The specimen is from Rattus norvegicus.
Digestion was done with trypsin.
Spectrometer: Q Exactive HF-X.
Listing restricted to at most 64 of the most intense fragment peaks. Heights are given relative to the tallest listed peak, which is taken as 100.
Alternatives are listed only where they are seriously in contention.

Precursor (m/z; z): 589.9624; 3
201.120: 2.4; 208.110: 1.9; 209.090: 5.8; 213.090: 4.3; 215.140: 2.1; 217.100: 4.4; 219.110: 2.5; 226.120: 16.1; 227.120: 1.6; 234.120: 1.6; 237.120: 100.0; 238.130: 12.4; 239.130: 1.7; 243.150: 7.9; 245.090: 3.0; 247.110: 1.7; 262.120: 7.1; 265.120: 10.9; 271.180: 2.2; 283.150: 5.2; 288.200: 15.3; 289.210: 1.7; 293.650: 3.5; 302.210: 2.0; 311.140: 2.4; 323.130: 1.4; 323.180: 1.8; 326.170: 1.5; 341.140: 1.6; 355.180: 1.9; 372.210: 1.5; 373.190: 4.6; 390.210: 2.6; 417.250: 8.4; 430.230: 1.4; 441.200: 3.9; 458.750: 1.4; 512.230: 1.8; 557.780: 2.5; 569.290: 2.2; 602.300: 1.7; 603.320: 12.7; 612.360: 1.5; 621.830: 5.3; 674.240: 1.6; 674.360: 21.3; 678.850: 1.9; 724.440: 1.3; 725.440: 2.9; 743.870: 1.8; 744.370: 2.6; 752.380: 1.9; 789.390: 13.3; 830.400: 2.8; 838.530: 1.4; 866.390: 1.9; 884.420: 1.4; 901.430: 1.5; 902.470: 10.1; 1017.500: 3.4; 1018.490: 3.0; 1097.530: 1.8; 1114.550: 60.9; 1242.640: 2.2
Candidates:
* TYFNKPDIDAWELR (prob. 0.99)
PTMs: none | Calculated monoisotopic mass: 1766.8628 Da | Precursor error: +1.5 ppm | Intensity explained: 73% | Bonds covered: 11 of 13 | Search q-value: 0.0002 | Protein match: Cytochrome c oxidase subunit 5A, mitochondrial (Cox5a, P11240) | Residues: 54-67 | Taxon: Rattus norvegicus | Measured neutral mass: 1766.865 Da | Residues the ladder does not order: T1-Y2, L13-R14
Fragment annotation: 288.200 y2, 417.250 y3, 603.320 y4, 674.360 y5, 789.390 y6, 902.470 y7, 1017.500 y8, 1114.550 y9, 557.780 y9^2, 1242.640 y10, 621.830 y10^2, 678.850 y11^2, 752.380 y12^2, 265.120 b2, 866.390 b7, 271.180 y2-NH3, 293.650 y4-NH3^2, 1097.530 y9-NH3, 743.870 y12-NH3^2, 247.110 b2-H2O, 237.120 a2, 262.120 int(FN), 311.140 int(YF), 326.170 int(PDI), 390.210 int(FNK), 441.200 int(PDID), 512.230 int(PDIDA), 744.370 y12-NH3^2 M+1